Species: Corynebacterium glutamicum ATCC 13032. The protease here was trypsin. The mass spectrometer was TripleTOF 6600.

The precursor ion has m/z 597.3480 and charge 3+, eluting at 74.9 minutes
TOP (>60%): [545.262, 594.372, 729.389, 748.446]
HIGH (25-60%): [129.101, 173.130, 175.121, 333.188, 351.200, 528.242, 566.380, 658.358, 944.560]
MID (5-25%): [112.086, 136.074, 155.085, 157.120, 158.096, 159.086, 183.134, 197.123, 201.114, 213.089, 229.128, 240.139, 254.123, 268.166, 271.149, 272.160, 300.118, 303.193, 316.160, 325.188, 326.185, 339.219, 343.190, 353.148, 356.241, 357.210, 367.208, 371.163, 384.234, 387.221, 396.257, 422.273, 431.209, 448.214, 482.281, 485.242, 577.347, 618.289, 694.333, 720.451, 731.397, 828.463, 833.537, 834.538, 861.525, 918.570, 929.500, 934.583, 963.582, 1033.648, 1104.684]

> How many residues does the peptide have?
Its length is 17 residues.

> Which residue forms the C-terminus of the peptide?
Arginine, i.e. R.

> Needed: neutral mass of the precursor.
Take the m/z, subtract 1.00728, multiply what remains by 3, and you get 1789.022 Da.

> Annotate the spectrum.
y(1) 175.121, y(3) 333.188, y(4) 448.214, y(5) 545.262, y(6) 658.358, y(7) 729.389, y(8) 828.463, y(9) 929.500, b(2) 271.149, b(3) 384.234, b(5) 594.372, b(7) 748.446, b(8) 861.525, y(1)-NH3 158.096, y(2)-NH3 229.128, y(3)-NH3 316.160, y(5)-NH3 528.242, b(2)-NH3 254.123, b(3)-NH3 367.208, b(5)-NH3 577.347, b(9)-H2O 944.560, a(3) 356.241, a(5) 566.380, a(7) 720.451, a(8) 833.537, internal PD 213.089, internal LPG 268.166, internal GLT 272.160, internal PDS 300.118, imm. R-NH3 112.086

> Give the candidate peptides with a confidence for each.
NRLPLPGLTVALPDSAR, 0.99